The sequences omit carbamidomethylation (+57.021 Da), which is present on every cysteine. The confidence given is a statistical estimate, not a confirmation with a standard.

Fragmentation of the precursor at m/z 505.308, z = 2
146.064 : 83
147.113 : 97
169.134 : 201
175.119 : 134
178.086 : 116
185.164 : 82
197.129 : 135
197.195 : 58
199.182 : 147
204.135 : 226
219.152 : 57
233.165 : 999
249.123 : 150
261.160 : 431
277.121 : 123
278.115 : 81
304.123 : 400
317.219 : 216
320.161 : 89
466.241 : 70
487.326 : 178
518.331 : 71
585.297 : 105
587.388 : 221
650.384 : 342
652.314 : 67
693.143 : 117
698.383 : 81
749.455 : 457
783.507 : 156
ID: FLVYGLLGK (confidence 99%)
Molecular formula: C51H80N10O11
Theoretical neutral mass: 1008.6008 Da
Bond coverage: 6 of 8
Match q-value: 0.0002
Order not shown by the fragments: F1-L2, G5-L6
Annotation:
147.113 → y1 +K
204.135 → y2 +G
317.219 → y3 +L
487.326 → y5 +GL
650.384 → y6 +Y
749.455 → y7 +V
261.160 → b2 +FL
233.165 → a2
320.161 → int VYG

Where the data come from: The sample is from Bos taurus. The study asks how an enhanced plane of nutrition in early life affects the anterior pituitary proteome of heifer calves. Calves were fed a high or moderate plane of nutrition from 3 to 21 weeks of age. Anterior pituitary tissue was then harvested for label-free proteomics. Protease used: trypsin. Which instrument and fragmentation? Q Exactive HF and HCD.